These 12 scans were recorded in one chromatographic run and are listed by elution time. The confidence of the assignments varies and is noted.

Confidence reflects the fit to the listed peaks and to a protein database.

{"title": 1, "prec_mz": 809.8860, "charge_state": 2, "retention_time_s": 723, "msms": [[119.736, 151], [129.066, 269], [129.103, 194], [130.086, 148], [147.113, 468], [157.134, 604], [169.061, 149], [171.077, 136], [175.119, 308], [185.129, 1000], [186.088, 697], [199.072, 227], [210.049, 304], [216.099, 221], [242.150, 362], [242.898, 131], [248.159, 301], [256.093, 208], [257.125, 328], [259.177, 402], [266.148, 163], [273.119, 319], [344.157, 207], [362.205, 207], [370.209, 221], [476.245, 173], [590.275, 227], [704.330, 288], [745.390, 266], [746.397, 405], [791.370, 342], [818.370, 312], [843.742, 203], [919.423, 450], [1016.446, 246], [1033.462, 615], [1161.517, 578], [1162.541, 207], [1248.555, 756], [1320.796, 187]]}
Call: LAGQSGANTNNNNNTK at M+1
Confidence: high
Runners-up: none in contention
Mods: none
Elemental formula: C62H104N24O27
Monoisotopic mass: 1616.7503 Da
Organism: Caenorhabditis elegans
Observed mass: 1617.757 Da (M+1 peak)
Explained peaks: 129.066 (AG internal) | 129.103 (y1-H2O) | 130.086 (y1-NH3) | 147.113 (y1) | 157.134 (a2) | 185.129 (b2) | 186.088 (GQ internal) | 216.099 (QS internal) | 242.150 (b3) | 248.159 (y2) | 257.125 (AGQ internal) | 273.119 (GQS internal) | 344.157 (AGQS internal) | 362.205 (y3) | 370.209 (b4) | 476.245 (y4) | 704.330 (y6) | 818.370 (y7) | 919.423 (y8) | 1016.446 (y9-NH3) | 1033.462 (y9) | 1161.517 (y11) | 1248.555 (y12)

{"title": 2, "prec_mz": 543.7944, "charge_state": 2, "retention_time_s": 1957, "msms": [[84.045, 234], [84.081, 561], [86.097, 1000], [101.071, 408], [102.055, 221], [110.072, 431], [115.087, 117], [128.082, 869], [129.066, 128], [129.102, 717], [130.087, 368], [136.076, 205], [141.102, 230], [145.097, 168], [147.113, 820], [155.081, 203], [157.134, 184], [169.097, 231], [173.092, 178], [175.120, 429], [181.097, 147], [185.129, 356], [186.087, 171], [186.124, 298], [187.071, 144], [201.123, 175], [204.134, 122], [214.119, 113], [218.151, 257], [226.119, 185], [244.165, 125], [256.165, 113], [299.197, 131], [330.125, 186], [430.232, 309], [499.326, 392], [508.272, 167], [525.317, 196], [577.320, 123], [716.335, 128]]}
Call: TAQAIATPEGK
Confidence: low
Runners-up: none in contention
Observed mass: 1085.574 Da
Explained peaks: 84.045 (imm(E-H2O)) | 84.081 (imm(K-NH3)) | 86.097 (imm(L/I)) | 101.071 (imm(Q)) | 102.055 (imm(E)) | 129.102 (y1-H2O) | 130.087 (y1-NH3) | 145.097 (a2) | 147.113 (y1) | 155.081 (b2-H2O) | 173.092 (b2) | 186.124 (y2-H2O) | 204.134 (y2) | 256.165 (AIA internal) | 430.232 (y4)

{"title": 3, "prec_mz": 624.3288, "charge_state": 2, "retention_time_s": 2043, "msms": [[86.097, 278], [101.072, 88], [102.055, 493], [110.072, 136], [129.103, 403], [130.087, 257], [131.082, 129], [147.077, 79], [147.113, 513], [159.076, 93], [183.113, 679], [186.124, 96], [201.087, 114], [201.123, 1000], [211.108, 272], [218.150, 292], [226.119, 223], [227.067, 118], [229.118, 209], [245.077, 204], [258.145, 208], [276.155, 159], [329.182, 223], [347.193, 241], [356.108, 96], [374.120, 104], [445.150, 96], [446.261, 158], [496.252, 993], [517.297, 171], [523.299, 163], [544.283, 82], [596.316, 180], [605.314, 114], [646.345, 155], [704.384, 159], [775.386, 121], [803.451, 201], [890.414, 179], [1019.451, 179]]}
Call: SDGK[Carbamidomethyl]VVSEIEK
Confidence: medium
Runners-up: none in contention
Observed mass: 1246.643 Da
Explained peaks: 86.097 (imm(L/I)) | 102.055 (imm(E)) | 129.103 (y1-H2O) | 130.087 (y1-NH3) | 147.113 (y1) | 258.145 (y2-H2O) | 276.155 (y2) | 523.299 (y9^2) | 605.314 (y5) | 704.384 (y6) | 803.451 (y7)

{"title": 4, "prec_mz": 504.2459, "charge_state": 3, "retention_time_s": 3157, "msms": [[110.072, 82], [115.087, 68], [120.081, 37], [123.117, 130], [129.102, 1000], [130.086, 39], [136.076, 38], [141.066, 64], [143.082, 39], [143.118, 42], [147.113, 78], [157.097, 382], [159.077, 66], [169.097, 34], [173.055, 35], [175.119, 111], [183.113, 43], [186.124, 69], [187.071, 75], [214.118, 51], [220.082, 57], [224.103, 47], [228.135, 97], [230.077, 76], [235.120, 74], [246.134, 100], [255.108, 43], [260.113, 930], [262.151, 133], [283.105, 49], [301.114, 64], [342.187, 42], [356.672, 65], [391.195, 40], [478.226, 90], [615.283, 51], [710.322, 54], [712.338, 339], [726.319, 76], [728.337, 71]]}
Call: unidentified
Observed mass: 1509.716 Da

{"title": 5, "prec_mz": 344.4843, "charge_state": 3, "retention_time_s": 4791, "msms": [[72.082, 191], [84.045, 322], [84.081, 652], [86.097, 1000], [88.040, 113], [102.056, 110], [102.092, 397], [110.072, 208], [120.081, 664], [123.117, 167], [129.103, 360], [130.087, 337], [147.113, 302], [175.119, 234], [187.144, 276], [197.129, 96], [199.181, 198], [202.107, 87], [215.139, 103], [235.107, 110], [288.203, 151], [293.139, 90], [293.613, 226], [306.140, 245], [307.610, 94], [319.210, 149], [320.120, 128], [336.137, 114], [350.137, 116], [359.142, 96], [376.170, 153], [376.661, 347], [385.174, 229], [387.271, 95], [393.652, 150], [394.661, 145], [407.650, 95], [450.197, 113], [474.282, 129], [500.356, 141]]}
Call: unidentified
Observed mass: 1030.431 Da

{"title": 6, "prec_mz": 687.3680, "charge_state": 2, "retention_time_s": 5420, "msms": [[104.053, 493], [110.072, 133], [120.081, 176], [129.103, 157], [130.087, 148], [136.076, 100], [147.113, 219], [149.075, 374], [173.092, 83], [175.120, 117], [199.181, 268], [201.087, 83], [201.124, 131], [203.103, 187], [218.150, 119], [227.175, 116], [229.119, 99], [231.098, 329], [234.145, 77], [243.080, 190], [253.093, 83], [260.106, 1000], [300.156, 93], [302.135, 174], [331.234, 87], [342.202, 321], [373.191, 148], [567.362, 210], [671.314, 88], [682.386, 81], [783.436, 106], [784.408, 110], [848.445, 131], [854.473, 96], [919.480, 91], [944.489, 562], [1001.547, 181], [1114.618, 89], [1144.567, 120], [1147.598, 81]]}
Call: MQIFATN[Deamidated]HVIAK
Confidence: high
Runners-up: none in contention
Mods: deamidation on N7
Elemental formula: C62H100N16O17S
Monoisotopic mass: 1372.7173 Da
Organism: Caenorhabditis elegans
Observed mass: 1372.721 Da
Explained peaks: 104.053 (imm(M)) | 110.072 (imm(H)) | 120.081 (imm(F)) | 129.103 (y1-H2O) | 130.087 (y1-NH3) | 147.113 (y1) | 173.092 (AT internal) | 201.124 (y2-NH3) | 218.150 (y2) | 243.080 (b2-NH3) | 253.093 (N[Deamidated]H internal) | 260.106 (b2) | 331.234 (y3) | 373.191 (b3) | 567.362 (y5) | 682.386 (y6) | 783.436 (y7) | 854.473 (y8) | 1001.547 (y9) | 1114.618 (y10)

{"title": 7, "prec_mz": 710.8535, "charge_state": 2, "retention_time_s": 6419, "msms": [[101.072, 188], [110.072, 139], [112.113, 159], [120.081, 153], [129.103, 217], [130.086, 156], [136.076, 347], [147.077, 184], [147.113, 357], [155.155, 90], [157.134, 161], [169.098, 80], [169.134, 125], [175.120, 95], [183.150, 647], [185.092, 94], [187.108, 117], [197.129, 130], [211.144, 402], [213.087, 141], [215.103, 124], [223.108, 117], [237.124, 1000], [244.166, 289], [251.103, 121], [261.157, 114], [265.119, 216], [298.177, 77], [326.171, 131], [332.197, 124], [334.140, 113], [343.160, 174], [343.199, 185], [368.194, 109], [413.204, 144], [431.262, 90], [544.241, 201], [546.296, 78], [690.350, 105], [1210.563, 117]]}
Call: [Delta:H(2)C(2)]-LASDYDALDVANK
Confidence: fairly high
Runners-up: none in contention
Mods: an acetaldehyde adduct on the N-terminus
Monoisotopic mass: 1419.6882 Da
Organism: Caenorhabditis elegans
Observed mass: 1419.692 Da
Explained peaks: 112.113 (a1) | 129.103 (y1-H2O) | 130.086 (y1-NH3) | 136.076 (imm(Y)) | 147.113 (y1) | 183.150 (a2) | 211.144 (b2) | 261.157 (y2) | 298.177 (b3) | 332.197 (y3) | 413.204 (b4) | 431.262 (y4) | 1210.563 (y11)

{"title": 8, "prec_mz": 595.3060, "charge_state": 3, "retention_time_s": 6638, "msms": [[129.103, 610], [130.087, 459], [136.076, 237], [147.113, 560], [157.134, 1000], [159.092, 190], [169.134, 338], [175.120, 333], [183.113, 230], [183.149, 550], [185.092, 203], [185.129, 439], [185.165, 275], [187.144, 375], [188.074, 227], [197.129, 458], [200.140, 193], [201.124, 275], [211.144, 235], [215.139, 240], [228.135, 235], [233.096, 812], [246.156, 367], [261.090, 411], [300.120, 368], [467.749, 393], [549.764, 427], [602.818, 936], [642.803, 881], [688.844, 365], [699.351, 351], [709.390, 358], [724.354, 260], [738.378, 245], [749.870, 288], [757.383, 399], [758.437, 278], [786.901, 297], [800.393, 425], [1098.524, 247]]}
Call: ALTTIWAEH[Carbamidomethyl]LSEEAR
Confidence: low
Runners-up: ALTTIWAE[Carbamidomethyl]HLSEEAR, very low
Positional isomers that this scan does not fully resolve.
Observed mass: 1782.896 Da
Explained peaks, assuming the first: 157.134 (a2) | 159.092 (imm(W)) | 175.120 (y1) | 185.129 (b2) | 246.156 (y2) | 549.764 (y9^2) | 642.803 (y10^2) | 699.351 (y11^2) | 749.870 (y12^2) | 800.393 (y13^2) | 1098.524 (y9)

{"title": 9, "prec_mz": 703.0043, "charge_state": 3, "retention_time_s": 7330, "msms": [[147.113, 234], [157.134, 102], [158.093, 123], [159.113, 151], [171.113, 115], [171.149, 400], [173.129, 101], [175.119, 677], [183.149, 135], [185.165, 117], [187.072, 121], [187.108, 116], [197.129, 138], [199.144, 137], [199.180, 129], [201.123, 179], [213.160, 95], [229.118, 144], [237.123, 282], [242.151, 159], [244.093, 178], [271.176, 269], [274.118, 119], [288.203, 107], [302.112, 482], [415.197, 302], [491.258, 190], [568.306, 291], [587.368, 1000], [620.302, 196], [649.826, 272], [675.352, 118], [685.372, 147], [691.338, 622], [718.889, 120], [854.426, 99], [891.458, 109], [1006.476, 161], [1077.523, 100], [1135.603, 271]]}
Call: QLFGPGPSNMADSIAETQSR at M+1
Confidence: fairly high
Runners-up: none in contention
Mods: none
Elemental formula: C88H140N26O32S
Monoisotopic mass: 2104.9848 Da
Organism: Caenorhabditis elegans
Observed mass: 2105.991 Da (M+1 peak)
Explained peaks: 158.093 (y1-NH3) | 175.119 (y1) | 242.151 (b2) | 491.258 (y4) | 620.302 (y5) | 691.338 (y6) | 891.458 (y8) | 1006.476 (y9) | 1077.523 (y10)

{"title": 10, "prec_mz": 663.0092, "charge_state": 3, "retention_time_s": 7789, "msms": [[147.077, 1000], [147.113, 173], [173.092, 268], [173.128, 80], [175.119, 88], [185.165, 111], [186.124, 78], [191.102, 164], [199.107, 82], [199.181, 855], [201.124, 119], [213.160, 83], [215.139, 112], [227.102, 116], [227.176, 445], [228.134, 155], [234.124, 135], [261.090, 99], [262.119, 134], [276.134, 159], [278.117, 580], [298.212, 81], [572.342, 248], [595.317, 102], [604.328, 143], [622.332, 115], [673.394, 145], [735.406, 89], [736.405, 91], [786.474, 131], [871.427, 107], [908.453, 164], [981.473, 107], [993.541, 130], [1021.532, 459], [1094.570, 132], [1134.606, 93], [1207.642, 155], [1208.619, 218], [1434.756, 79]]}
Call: LLATQAHLGSTNLNFQMQ
Confidence: fairly high
Runners-up: none in contention
Mods: none
Elemental formula: C86H139N25O27S
Monoisotopic mass: 1985.9993 Da
Organism: Caenorhabditis elegans
Observed mass: 1986.006 Da
Termini: one end was not made by the enzyme
Explained peaks: 147.077 (y1) | 173.092 (AT internal) | 199.181 (a2) | 227.176 (b2) | 228.134 (NL internal) | 234.124 (NF-CO internal) | 261.090 (y2-NH3) | 262.119 (NF internal) | 276.134 (FQ internal) | 278.117 (y2) | 298.212 (b3) | 595.317 (b12-H2O^2) | 604.328 (b12^2) | 735.406 (b7) | 1207.642 (b12) | 1434.756 (b14)

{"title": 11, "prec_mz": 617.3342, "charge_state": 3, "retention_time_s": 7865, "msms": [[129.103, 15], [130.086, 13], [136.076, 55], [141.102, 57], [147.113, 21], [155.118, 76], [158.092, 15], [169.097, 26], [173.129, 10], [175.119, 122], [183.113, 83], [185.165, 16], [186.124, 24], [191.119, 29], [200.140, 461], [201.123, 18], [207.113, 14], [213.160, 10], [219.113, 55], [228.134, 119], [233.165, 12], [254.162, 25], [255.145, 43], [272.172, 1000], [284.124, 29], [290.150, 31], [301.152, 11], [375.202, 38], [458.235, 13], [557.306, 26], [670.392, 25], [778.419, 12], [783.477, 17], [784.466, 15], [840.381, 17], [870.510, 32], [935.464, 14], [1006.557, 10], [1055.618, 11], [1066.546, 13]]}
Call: NIFAAYDK[Carbamidomethyl]SLLVADPR
Confidence: medium
Runners-up: none in contention
Observed mass: 1848.981 Da
Explained peaks: 136.076 (imm(Y)) | 158.092 (y1-NH3) | 173.129 (SL-CO internal) | 175.119 (y1) | 183.113 (SL-H2O internal) | 185.165 (LV-CO internal) | 191.119 (FA-CO internal) | 200.140 (a2) | 201.123 (SL internal) | 213.160 (LV internal) | 219.113 (FA internal) | 228.134 (b2) | 254.162 (y2-H2O) | 255.145 (y2-NH3) | 272.172 (y2) | 284.124 (ADP internal) | 290.150 (FAA internal) | 301.152 (DK[Carbamidomethyl] internal) | 375.202 (b3) | 458.235 (y4) | 557.306 (y5) | 670.392 (y6) | 783.477 (y7) | 870.510 (y8) | 1055.618 (y9)

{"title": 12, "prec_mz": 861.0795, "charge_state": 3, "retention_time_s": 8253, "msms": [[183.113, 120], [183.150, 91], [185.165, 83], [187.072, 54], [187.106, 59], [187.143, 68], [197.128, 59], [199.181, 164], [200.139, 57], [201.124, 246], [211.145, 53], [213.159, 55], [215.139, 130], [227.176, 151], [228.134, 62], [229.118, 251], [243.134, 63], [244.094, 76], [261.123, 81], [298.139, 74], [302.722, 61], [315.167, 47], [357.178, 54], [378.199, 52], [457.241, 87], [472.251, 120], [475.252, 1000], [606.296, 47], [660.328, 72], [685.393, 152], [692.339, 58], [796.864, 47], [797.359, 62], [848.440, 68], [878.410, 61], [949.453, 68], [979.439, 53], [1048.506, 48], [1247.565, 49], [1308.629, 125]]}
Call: LDSSEMLLVHNM[Oxidation]QSMYPIPGSSK at M+1
Confidence: low
Runners-up: LDSSEMLLVHNMQSM[Oxidation]YPIPGSSK at M+1, very low
Positional isomers that this scan does not fully resolve.
Organism: Caenorhabditis elegans
Observed mass: 2580.217 Da (M+1 peak)
Explained peaks, assuming the first: 183.150 (PI-CO internal) | 185.165 (LV-CO internal) | 199.181 (LL-CO internal) | 201.124 (a2) | 211.145 (PI internal) | 213.159 (LV internal) | 227.176 (LL internal) | 229.118 (b2) | 261.123 (YP internal) | 298.139 (b3-H2O) | 378.199 (y4) | 457.241 (y5-H2O) | 475.252 (y5) | 685.393 (y7) | 796.864 (y14^2) | 797.359 (y14^2 iso1) | 1048.506 (y10-H2O)

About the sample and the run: Species listed for the study: Caenorhabditis elegans and Homo sapiens. Enzyme used for proteolysis: trypsin. Tandem mass spectra were obtained on Q Exactive HF by means of HCD fragmentation.